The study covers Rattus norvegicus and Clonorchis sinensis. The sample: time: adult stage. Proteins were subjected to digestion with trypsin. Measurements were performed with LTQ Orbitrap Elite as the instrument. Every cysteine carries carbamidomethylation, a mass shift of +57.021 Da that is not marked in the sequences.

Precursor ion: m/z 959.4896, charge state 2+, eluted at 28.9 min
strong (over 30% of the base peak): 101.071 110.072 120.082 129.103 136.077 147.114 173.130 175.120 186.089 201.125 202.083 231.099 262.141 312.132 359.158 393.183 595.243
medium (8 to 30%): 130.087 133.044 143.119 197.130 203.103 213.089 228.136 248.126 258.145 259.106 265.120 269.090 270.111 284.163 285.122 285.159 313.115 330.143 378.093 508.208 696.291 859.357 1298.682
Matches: {"TVTEQLNPDGIGCCLLK": "60%", "another sequence or form": "40%"}
Neutral mass: 1916.965 Da
Peak labels: 101.07 [Imm-Q]; 129.10 [y1-H2O]; 130.09 [y1-NH3]; 133.04 [Imm-C(cam)]; 147.11 [y1]; 173.13 [a2]; 201.13 [b2]; 284.16 [b3-H2O]